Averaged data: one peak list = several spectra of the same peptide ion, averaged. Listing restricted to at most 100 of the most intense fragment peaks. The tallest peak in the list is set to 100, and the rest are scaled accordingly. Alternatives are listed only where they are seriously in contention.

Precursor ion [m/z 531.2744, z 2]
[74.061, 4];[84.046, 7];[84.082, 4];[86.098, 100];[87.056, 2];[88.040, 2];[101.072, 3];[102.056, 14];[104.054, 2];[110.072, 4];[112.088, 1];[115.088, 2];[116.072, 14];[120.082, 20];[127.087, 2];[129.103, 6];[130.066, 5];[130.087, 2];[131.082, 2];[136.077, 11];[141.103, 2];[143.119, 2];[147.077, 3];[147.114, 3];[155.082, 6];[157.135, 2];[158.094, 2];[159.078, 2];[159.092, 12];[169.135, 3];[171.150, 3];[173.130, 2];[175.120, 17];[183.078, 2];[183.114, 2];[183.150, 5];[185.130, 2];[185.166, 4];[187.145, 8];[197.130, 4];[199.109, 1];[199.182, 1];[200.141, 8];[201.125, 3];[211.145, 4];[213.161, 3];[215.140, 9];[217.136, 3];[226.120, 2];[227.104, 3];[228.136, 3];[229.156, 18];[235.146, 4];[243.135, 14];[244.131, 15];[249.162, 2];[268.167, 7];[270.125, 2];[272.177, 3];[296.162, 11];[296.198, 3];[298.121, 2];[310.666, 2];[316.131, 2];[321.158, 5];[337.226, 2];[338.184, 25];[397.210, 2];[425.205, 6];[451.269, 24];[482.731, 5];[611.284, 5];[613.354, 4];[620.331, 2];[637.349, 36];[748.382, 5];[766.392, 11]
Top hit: Q(-17.03)ALEWIYR
Confidence: secure
PTMs: cyclisation to pyroglutamate on Q1
Matched intensity: 62%
From protein: DNA mismatch repair protein MutS (mutS, P23909)
Residues: 841-848
Species: Escherichia coli
Peak annotations: 84.046 a1, 86.098 immonium L/I, 102.056 immonium E, 112.088 immonium R-17, 136.077 immonium Y, 155.082 a2, 157.135 internal AL-28, 158.094 y1-17, 159.092 immonium W, 175.120 y1, 183.078 b2, 185.130 internal AL, 215.140 internal LE-28, 243.135 internal LE, 268.167 a3, 296.162 b3, 298.121 internal EW-18, 310.666 y4-17^2, 316.131 internal EW, 321.158 y2-17, 338.184 y2, 397.210 a4, 425.205 b4, 451.269 y3, 611.284 b5, 637.349 y4, 748.382 y5-18, 766.392 y5

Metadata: Sample organism: Escherichia coli. The technique used to fragment the peptides was HCD.